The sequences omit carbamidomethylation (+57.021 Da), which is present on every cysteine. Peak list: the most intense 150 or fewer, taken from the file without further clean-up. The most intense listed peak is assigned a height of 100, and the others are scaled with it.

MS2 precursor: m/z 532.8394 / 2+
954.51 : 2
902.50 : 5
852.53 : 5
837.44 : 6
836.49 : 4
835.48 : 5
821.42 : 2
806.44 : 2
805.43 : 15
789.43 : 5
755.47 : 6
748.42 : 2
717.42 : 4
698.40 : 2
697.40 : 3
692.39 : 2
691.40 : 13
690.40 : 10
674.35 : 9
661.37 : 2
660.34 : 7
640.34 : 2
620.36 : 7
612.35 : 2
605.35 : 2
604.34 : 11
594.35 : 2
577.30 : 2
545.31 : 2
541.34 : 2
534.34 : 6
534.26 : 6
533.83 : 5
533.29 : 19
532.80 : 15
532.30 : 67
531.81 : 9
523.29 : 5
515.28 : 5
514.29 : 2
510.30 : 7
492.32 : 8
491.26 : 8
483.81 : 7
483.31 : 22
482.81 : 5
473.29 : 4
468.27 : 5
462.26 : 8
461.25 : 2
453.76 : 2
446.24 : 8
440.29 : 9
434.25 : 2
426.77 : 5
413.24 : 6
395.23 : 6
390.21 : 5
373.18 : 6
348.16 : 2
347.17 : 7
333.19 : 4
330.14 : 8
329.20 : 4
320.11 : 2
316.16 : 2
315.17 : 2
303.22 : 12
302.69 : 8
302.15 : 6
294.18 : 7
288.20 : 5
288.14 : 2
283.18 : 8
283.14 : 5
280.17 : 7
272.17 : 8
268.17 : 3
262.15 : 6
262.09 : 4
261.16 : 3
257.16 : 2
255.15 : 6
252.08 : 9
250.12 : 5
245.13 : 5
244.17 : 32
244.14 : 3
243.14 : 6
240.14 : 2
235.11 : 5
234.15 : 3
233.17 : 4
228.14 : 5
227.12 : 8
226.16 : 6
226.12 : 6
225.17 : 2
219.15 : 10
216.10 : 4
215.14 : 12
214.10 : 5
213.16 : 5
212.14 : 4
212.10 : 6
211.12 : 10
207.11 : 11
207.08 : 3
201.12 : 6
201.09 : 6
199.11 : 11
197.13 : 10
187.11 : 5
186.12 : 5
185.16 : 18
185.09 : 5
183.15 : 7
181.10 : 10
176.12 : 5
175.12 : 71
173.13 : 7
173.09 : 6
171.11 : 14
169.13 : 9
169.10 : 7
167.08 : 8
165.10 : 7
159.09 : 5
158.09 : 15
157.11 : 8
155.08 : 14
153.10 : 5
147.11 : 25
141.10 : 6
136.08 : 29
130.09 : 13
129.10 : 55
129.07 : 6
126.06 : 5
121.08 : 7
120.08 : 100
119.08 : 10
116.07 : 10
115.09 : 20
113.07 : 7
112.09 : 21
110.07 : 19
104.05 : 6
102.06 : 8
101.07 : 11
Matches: {"VIPTLTPVPK": "90%"}
Mods: none
Chemical formula: C51H89N11O13
Theoretical neutral mass: 1063.6641 Da
Share of listed intensity explained: 16%
Source protein: Acyl-CoA synthetase (NCU04380, Q7RZ92)
Location: 2-11
Organism: Neurospora crassa
Observed mass: 1063.664 Da
Order taken from the database: T4-L5, P7-V8
Annotation: 129.10 [y1-18]; 130.09 [y1-17]; 147.11 [y1]; 185.16 [a2]; 213.16 [b2]; 226.16 [y2-18]; 244.17 [y2]; 426.77 [y8^2]; 440.29 [y4]; 483.31 [y9^2]; 541.34 [y5]; 755.47 [y7]; 835.48 [y8-17]; 852.53 [y8]

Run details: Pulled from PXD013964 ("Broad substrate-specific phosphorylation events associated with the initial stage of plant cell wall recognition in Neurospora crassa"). This sample is of Neurospora crassa origin. Protein digestion was performed with trypsin. The mass spectrometer was Q Exactive.